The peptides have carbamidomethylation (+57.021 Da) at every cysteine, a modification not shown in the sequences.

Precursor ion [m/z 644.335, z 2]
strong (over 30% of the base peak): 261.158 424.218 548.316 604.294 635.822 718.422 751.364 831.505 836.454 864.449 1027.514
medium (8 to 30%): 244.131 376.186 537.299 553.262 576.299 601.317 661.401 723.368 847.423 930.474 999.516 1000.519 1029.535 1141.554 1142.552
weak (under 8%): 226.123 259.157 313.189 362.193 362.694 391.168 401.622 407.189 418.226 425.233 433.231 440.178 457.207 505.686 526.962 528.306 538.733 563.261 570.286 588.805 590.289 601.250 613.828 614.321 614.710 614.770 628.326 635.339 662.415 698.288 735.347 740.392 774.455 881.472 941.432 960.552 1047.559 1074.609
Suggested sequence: RFNWFLYNK [very strong, 99%]
PTMs: none | Bond coverage: 5 of 8 | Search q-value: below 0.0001 | Measured neutral mass: 1286.655 Da
Interpreted peaks:
b6 864.449
b5 751.364
y3 424.218
precursor-NH3++ 635.822
b7 1027.514
a6 836.454
b4 604.294
y2 261.158
a5 723.368
y4 537.299
a7 M+1 1000.519
a7 999.516
b8 M+1 1142.552
b6-NH3 847.423
y2-NH3 244.131
b8 1141.554
a4 576.299
b5++ 376.186
y3-NH3 407.189
Probably mixed in: AAANELGLPLYR (2+), giving y4 548.316, b6 570.286, y5 661.401, y6 718.422, b8 740.392, y7 831.505, y8 960.552

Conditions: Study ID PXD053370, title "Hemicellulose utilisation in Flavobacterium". Sample: Flavobacterium sp. F52. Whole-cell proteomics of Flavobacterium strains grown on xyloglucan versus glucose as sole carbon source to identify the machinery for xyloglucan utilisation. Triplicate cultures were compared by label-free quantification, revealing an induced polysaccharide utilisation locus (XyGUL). Digest: trypsin. Mass spectrometer used: Orbitrap Fusion.